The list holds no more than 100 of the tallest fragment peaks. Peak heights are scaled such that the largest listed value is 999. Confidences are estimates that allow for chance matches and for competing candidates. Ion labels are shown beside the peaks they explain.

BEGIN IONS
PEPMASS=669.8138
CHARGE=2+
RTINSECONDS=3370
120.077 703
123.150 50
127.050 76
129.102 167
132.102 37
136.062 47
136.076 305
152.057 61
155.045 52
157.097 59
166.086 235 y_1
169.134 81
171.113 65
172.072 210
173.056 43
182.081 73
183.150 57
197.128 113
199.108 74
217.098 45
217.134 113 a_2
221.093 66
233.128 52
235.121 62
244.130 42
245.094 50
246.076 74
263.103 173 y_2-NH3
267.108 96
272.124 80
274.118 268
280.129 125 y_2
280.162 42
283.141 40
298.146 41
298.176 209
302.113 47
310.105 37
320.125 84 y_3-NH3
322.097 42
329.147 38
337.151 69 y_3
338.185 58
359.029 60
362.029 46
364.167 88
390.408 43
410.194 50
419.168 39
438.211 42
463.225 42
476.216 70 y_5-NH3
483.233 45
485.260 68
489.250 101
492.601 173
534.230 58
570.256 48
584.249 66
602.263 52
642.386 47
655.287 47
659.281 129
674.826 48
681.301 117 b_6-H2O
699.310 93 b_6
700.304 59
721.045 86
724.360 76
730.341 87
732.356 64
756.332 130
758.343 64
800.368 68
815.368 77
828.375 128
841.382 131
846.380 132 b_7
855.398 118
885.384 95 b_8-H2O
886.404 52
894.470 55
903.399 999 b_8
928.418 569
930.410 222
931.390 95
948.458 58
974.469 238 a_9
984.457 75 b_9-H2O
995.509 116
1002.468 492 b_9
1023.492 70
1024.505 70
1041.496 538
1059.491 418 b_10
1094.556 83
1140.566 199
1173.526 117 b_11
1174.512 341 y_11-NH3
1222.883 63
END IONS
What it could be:
- FPHESTFGVGNF [99%]
Modifications: none
Molecular formula: C63H83N15O18
Calculated mass: 1337.6041 Da
Protein: Vasculin (GPBP1, Q86WP2)
Residues: 238-249
Species: Homo sapiens
Neutral mass: 1337.613 Da

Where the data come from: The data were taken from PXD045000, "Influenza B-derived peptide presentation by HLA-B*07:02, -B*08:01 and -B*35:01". Sample origin: Homo sapiens. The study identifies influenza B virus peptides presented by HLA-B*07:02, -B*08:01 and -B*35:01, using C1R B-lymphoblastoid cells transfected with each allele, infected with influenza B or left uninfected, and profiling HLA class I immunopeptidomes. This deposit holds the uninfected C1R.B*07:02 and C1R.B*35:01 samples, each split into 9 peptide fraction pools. The samples were not digested with a protease. The measurements were made on Q Exactive.